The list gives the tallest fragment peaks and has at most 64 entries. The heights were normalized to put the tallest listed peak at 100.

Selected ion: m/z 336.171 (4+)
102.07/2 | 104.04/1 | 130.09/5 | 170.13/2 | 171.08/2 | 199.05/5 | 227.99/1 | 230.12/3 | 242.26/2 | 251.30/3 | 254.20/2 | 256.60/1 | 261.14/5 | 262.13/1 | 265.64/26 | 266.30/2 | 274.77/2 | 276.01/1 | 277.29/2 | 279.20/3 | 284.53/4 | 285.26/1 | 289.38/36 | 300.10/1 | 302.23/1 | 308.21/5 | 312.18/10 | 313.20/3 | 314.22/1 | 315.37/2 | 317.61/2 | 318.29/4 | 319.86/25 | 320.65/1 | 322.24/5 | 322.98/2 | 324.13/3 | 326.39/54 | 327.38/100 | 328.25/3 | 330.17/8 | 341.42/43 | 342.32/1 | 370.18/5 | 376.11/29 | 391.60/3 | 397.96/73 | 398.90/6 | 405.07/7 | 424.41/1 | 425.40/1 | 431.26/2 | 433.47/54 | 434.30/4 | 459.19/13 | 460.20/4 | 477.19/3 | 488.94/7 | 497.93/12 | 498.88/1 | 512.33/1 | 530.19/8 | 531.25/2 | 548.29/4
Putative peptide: ESMEALIHHFK
How sure: 99%
Runners-up: n/a
Elemental formula: C60H92N16O17S
Share of listed intensity explained: 49%
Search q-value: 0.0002
Observed mass: 1340.655 Da
Marked peaks: 102.07 (a1); 199.05 (b2-H2O); 265.64 (b5-H2O++ or y6+++); 289.38 (y7+++); 341.42 (y5++); 376.11 (y9+++); 397.96 (y6++); 431.26 (y3); 433.47 (y7++); 459.19 (b4-H2O); 460.20 (b4-H2O M+1); 477.19 (b4); 497.93 (y8++); 548.29 (b5)

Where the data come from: The biological material was derived from Magallana gigas. Conditions of this sample: material: gill mitochondria; extract: phosphoprotein-enriched mitochondrial proteins. The protease here was trypsin. MS2 resolution: low (0.5 m/z tolerance).